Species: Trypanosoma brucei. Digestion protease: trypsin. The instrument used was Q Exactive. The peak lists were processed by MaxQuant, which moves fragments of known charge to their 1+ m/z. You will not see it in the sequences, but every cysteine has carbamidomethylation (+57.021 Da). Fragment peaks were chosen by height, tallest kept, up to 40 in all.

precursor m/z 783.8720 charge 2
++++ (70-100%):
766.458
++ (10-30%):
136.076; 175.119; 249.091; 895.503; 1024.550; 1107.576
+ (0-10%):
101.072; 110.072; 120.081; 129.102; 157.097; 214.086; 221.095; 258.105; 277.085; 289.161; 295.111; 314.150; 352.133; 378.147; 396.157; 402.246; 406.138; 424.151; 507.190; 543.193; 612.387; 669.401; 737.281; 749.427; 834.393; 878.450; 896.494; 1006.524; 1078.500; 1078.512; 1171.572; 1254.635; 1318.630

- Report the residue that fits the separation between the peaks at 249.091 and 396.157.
  Delta = 147.066; match: phenylalanine (F) (residue mass 147.068).

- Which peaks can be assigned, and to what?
  - 175.119: y(1) +R
- 289.161: y(2) +N
- 402.246: y(3) +L
- 612.387: y(5) +PI
- 669.401: y(6) +G
- 766.458: y(7) +P
- 895.503: y(8) +E
- 1024.550: y(9) +E
- 1171.572: y(10) +M(ox)
- 1318.630: y(11) +F
- 249.091: b(2) +M(ox)T
- 396.157: b(3) +F
- 543.193: b(4) +M(ox)
- 749.427: y(7)-17
- 1006.524: y(9)-18
- 1107.576: y(10)-64
- 378.147: b(3)-18
- 737.281: b(6)-64
- 221.095: a(2)
- 277.085: internal-M(ox)E
- 295.111: internal-FM(ox)
- 424.151: internal-FM(ox)E
- 120.081: immonium F

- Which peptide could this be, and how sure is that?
  M(ox)TFM(ox)EEPGPILNR
How sure: very high, 99%

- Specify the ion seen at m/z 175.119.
  The annotation at m/z 175.119 is y(1), which stands for the last residue (R), charge 1+.